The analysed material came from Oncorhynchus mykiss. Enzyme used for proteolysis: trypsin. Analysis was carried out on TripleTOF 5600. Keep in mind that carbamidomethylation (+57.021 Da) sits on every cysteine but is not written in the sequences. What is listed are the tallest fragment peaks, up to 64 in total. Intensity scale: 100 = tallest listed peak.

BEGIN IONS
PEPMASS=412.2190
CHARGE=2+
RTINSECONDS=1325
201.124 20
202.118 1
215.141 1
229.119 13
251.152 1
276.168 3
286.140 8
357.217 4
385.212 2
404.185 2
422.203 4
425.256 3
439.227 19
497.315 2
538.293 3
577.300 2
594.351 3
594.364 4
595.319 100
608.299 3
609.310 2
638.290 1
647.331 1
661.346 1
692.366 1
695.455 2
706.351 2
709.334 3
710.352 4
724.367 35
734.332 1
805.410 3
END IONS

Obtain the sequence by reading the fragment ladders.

For the precursor at m/z 412.2190 in charge state 2+, the neutral mass is 822.423 Da.

y ladder from the C-terminus, baseline water + proton = 19.018:
y2 276.168: +257.150 = tentatively E + K, or R + T, order unknown
y3 439.227: +163.059 = Y
y4 538.293: +99.066 = V
y5 595.319: +57.026 = G
y6 724.367: +129.048 = E
Final y -> MH+: 99.06 = V

With a proton (1.007) as the starting point, the b ladder from the N-terminus reads:
b2 229.119: +228.112 = tentatively D + L/I, or E + V, or M + P, order unknown
b3 286.140: +57.021 = G
b4 385.212: +99.072 = V
Going from the last b ion to the whole peptide (MH+ minus water): 420.21 = residues not identified by this step

Partial sequence: VEGVY(257.150 Da).

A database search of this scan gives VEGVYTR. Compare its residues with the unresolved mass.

257.150 Da is TR, whose residues add up to 257.149.
The whole peptide comes to 822.424 Da, against 822.423 measured.

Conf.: 99%
Explained peaks: 276.168 (y_2), 439.227 (y_3), 538.293 (y_4), 595.319 (y_5), 724.367 (y_6), 229.119 (b_2), 286.140 (b_3), 385.212 (b_4), 422.203 (y_3-NH3), 577.300 (y_5-H2O), 706.351 (y_6-H2O), 201.124 (a_2)